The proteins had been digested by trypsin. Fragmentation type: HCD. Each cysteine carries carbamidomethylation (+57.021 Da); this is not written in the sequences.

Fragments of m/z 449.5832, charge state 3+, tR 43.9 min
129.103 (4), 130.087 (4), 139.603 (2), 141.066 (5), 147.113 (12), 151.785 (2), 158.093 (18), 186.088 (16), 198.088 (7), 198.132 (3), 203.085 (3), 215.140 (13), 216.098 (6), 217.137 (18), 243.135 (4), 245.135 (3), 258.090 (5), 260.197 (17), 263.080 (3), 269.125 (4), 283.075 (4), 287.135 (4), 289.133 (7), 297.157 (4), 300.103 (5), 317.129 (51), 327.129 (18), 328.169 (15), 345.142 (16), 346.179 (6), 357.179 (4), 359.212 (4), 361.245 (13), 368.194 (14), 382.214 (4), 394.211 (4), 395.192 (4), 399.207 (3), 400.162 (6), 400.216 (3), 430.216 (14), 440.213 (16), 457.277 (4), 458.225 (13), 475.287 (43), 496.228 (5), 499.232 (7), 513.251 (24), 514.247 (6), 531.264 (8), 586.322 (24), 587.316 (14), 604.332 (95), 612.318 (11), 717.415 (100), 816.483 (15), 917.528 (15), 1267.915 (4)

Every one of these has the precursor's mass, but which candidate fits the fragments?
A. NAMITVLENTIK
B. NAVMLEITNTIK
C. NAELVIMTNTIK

A, NAMITVLENTIK.

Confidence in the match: high, 99%
Assigned peaks:
y1-H2O: 129.103
y1-NH3: 130.087
y1: 147.113
a2: 158.093
b2: 186.088
internal NT-H2O: 198.088
internal AM: 203.085
internal IT: 215.140
internal NT: 216.098
internal MI-CO: 217.137
internal LE: 243.135
internal MI: 245.135
y2: 260.197
a3: 289.133
b3-NH3: 300.103
b3: 317.129
internal ENT-H2O: 327.129
internal MIT-H2O: 328.169
internal ENT: 345.142
internal MIT: 346.179
internal LEN: 357.179
y6++: 359.212
y3: 361.245
b4: 430.216
y4-H2O: 457.277
internal LENT: 458.225
y4: 475.287
b5-H2O: 513.251
b5: 531.264
y5-H2O: 586.322
y5: 604.332
b6-H2O: 612.318
y6: 717.415
y7: 816.483
y8: 917.528